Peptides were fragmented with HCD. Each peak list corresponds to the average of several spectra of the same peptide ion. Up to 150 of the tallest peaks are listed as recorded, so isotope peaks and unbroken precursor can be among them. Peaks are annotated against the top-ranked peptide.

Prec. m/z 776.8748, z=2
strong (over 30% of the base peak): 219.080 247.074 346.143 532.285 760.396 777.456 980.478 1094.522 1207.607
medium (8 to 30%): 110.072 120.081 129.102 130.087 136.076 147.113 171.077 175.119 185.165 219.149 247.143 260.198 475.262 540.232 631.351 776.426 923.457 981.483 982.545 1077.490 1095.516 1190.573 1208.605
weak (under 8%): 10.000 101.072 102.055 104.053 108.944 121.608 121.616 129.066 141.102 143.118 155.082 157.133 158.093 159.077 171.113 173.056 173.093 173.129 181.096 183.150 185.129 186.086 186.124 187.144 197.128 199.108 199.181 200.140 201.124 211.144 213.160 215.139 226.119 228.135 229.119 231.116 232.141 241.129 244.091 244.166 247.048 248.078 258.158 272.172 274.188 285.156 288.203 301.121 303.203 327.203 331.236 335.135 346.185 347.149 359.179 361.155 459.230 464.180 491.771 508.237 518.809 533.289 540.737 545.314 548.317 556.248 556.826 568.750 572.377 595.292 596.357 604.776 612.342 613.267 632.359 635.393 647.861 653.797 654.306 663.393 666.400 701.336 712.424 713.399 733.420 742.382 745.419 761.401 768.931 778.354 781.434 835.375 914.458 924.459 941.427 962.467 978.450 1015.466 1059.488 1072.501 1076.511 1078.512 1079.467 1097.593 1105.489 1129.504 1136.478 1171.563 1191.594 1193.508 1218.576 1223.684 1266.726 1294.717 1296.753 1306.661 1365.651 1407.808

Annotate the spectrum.
y1 +R 175.119; y2 +V 274.188; y5 +GGS 475.262; y6 +G 532.285; y7 +V 631.351; y8 +E 760.396; y9 +Y 923.457; y10 +G 980.478; y11 +N 1094.522; y12 +I 1207.607; b2 +DM 247.074; b3 +V 346.143; b4 +I 459.230; y1-NH3 158.093; y8-H2O 742.382; y10-H2O 962.467; y11-H2O 1076.511; y11-NH3 1077.490; y12-NH3 1190.573; b5-NH3 556.248; b6-NH3 613.267; a2 219.080; int. VI-CO 185.165; int. IN-CO 200.140; int. EV-CO 201.124; int. VI 213.160; int. IN 228.135; int. EV 229.119; int. MV 231.116; int. ING 285.156; int. VIN 327.203; int. NGY 335.135; int. NGYE 464.180; E immonium 102.055; M immonium 104.053; Y immonium 136.076; b2 M+1 248.078; b3 M+1 347.149; y6 M+1 533.289; y7 M+1 632.359; y8 M+1 761.401; y9 M+1 924.459; y10 M+1 981.483; y11 M+1 1095.516; y12-NH3 M+1 1191.594; y12 M+1 1208.605

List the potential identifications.
DMVINGYEVGGGSVR
Conf.: very strong, 99%
Other candidates: none in contention

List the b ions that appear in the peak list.
b2, b3 and b4.

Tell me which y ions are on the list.
y1, y2, y5, y6, y7, y8, y9, y10, y11 and y12.

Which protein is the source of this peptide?
Aspartate--tRNA ligase (aspS, P21889), residues 475 to 489.

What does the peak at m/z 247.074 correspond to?
That's b2 at m/z 247.074, in other words the first 2 residues (DM), charge 1+.